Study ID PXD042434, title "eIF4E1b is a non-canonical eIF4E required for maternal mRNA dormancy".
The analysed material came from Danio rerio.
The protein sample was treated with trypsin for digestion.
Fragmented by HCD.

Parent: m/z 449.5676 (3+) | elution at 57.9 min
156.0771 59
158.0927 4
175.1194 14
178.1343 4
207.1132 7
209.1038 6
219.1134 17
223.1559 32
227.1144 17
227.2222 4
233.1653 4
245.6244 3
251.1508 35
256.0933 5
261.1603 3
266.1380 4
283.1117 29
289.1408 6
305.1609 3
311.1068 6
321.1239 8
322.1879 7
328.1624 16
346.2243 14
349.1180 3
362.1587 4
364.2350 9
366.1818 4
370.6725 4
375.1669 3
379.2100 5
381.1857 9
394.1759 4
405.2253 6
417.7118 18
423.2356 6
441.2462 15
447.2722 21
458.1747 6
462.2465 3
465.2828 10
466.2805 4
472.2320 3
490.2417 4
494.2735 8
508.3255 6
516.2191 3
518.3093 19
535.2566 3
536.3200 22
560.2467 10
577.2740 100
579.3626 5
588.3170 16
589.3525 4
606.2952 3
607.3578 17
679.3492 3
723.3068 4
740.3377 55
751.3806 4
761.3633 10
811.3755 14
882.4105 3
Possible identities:
* HILTAAYDT[-18.0106]GFR: 70%
* HILTAAYD[-18.0106]TGFR: 20%
Neutral mass: 1345.681 Da
Annotated peaks, taking the likeliest candidate: y5 = 577.2740 | y6 = 740.3377 | b2 = 251.1508 | a2 = 223.1559 | b5 = 536.3200 | b4-18 = 447.2722 | b5-18 = 518.3093 | b6 = 607.3578 | y1 = 175.1194 | y7 = 811.3755 | b3-18 = 346.2243 | y5-17 = 560.2467 | b4 = 465.2828 | b3 = 364.2350 | y2 = 322.1879 | y5^2 = 289.1408 | a5 = 508.3255 | a6 = 579.3626 | int(DT[-18.0106]G) = 256.0933 | y3 = 379.2100 | y6-17^2 = 362.1587 | y1-17 = 158.0927 | y6^2 = 370.6725 | b6-18 = 589.3525 | y6-17 = 723.3068 | y8 = 882.4105 | y4 = 462.2465 | y2-17 = 305.1609